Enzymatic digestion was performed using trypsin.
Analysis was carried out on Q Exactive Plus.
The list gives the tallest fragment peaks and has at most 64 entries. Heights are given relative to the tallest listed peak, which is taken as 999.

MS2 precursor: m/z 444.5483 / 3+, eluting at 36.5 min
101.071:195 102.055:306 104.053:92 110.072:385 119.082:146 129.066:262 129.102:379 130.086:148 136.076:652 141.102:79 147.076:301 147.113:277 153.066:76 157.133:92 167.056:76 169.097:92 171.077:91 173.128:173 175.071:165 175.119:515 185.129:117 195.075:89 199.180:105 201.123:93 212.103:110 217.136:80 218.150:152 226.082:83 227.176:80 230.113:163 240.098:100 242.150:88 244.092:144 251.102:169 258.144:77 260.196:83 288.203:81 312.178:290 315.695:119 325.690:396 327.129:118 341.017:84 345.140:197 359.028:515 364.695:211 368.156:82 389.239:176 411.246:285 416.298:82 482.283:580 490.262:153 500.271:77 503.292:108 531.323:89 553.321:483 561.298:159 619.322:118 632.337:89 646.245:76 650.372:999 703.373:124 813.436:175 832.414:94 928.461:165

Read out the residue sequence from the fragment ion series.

A neutral mass of 1330.623 Da follows from the precursor at m/z 444.5483 with charge 3+.

y series read C-terminus first; origin at water plus a proton (19.018):
y1 175.119: +156.101 = R
y2 312.178: +137.059 = H
y3 411.246: +99.068 = V
y4 482.283: +71.037 = A
y5 553.321: +71.038 = A
y6 650.372: +97.051 = P
y7 813.436: +163.064 = Y
y8 928.461: +115.025 = D
Step from the last y ion to MH+: 403.17 = a gap, not read here

The steps fix {403.17}DYPAAVHR, where a mass stands for residues that they leave open.

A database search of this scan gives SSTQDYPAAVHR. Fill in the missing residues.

SSTQ weighs 403.170, for the gap of 403.17.
Its calculated mass is 1330.627 Da, and the precursor gives 1330.623.

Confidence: 99%
Peak identities: 101.071 (imm Q) | 110.072 (imm H) | 136.076 (imm Y) | 141.102 (int. PA-CO) | 147.076 (a2) | 169.097 (int. PA) | 175.071 (b2) | 175.119 (y1) | 212.103 (int. TQ-H2O) | 230.113 (int. TQ) | 242.150 (int. AAV) | 244.092 (int. QD) | 312.178 (y2) | 325.690 (y6^2) | 327.129 (int. TQD-H2O) | 345.140 (int. TQD) | 411.246 (y3) | 482.283 (y4) | 553.321 (y5) | 650.372 (y6) | 813.436 (y7) | 928.461 (y8)